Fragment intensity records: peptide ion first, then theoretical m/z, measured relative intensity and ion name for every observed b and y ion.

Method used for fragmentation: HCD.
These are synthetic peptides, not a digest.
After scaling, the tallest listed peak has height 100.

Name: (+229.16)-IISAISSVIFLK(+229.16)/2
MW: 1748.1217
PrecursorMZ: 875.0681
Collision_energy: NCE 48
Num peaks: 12
343.25 100 b1
376.28 52 y1
456.34 46 b2
489.36 22 y2
543.37 68 b3
614.41 45 b4
636.43 18 y3
727.49 18 b5
749.51 13 y4
814.52 16 b6
901.56 14 b7
1000.62 8 b8

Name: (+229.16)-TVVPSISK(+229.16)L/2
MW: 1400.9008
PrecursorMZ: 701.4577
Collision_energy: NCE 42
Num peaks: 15
331.22 69 b1
430.29 100 b2
489.36 13 y2
529.35 64 b3
576.39 29 y3
626.41 2 b4
635.91 6 b8^2
689.48 11 y4
713.44 10 b5
776.51 8 y5
826.52 5 b6
873.56 73 y6
913.56 3 b7
972.63 11 y7
1071.70 5 y8

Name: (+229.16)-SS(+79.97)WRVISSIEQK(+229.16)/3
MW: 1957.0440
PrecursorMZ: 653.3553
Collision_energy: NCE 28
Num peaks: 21
252.67 2 y2^2
317.20 4 b1
376.28 20 y1
413.69 78 b4^2
417.25 2 y5^2
460.77 2 y6^2
463.23 38 b5^2
484.20 29 b2
504.33 30 y2
519.77 65 b6^2
563.29 10 b7^2
606.80 14 b8^2
633.38 44 y3
663.34 24 b9^2
727.87 26 b10^2
737.93 100 y10^2
746.46 8 y4
791.90 9 b11^2
833.49 9 y5
920.53 21 y6
1033.61 9 y7